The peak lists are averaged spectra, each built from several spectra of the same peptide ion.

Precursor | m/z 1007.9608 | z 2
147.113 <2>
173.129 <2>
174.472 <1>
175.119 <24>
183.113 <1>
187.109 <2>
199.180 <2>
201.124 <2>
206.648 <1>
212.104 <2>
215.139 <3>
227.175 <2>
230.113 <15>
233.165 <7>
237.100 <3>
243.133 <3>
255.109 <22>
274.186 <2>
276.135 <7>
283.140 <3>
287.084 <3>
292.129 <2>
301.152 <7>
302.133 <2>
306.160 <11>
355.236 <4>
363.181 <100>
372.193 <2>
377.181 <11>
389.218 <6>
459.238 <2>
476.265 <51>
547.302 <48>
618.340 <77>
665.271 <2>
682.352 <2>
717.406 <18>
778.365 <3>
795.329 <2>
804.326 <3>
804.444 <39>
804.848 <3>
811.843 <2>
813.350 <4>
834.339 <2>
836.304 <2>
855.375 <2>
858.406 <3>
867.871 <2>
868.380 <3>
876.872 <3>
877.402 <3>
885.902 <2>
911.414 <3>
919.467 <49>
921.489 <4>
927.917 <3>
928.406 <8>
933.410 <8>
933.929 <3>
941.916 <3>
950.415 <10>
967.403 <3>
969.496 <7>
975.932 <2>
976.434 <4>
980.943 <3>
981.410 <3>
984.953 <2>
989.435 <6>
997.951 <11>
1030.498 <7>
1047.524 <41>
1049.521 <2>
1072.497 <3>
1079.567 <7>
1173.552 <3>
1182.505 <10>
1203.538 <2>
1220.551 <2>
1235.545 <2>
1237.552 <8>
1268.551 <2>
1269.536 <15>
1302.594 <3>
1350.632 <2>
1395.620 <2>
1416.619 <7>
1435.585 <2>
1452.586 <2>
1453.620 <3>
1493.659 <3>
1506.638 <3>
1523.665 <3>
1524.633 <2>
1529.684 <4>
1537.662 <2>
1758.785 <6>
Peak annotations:
m/z 175.119: y1+ +R
m/z 306.160: y2+ +M
m/z 363.181: y3+ +G
m/z 476.265: y4+ +L
m/z 547.302: y5+ +A
m/z 618.340: y6+ +A
m/z 717.406: y7+ +V
m/z 804.444: y8+ +S
m/z 919.467: y9+ +D
m/z 1047.524: y10+ +Q
m/z 665.271: b6+
m/z 459.238: y4-NH3+
m/z 1030.498: y10-NH3+
m/z 173.129: internal IS-CO
m/z 183.113: internal IS-H2O
m/z 187.109: internal SV
m/z 201.124: internal IS
m/z 212.104: internal TQ-H2O
m/z 230.113: internal TQ
m/z 276.135: internal QF
m/z 283.140: internal ATQ-H2O
m/z 301.152: internal ATQ
m/z 302.133: internal DSV
m/z 355.236: internal VAAL
m/z 377.181: internal TQF
m/z 389.218: internal QFI
Peptide call: NCATQFISCQDSVAALGMR
Match probability: 0.99
PTMs: none
Monoisotopic mass: 2013.9071 Da
Intensity explained: 66%
Bond coverage: 11 of 18
Protein: Diaminopropionate ammonia-lyase (ygeX, P66899)

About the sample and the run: Sample species: Escherichia coli. Note that fragmentation was by HCD.